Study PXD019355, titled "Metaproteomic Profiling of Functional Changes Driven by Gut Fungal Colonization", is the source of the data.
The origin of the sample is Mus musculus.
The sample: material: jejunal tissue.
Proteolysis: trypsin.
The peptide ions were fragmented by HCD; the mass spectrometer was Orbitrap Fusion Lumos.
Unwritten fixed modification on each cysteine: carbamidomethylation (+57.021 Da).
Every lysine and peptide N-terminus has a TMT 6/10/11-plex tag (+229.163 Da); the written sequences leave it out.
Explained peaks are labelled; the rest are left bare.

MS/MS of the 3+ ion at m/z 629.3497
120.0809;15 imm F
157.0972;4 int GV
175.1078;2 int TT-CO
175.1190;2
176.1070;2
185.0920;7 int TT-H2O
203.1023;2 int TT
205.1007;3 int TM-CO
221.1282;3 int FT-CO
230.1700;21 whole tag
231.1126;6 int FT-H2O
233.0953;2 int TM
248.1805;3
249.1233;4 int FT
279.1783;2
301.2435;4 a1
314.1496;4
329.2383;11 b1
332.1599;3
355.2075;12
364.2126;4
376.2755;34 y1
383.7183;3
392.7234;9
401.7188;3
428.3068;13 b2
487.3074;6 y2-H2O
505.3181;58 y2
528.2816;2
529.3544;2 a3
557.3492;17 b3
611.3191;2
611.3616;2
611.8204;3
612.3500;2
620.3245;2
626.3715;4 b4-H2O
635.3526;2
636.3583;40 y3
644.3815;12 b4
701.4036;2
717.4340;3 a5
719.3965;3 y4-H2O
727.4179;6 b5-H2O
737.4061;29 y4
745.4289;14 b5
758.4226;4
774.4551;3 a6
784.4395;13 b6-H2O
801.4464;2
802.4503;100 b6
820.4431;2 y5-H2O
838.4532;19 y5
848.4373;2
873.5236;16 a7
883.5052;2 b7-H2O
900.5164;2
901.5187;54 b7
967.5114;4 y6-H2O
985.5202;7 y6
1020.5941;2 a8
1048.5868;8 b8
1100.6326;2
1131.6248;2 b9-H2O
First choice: VVESTGVFTTMEK
P(correct): 99%
Modifications: only the fixed ones | Molecular formula: C78[13C]8H142N16[15N]2O26S | Monoisotopic mass: 1885.0272 Da | Mass error: +0.0 ppm | Share of listed intensity explained: 88% | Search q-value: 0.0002 | Cleavage: one end was not made by the enzyme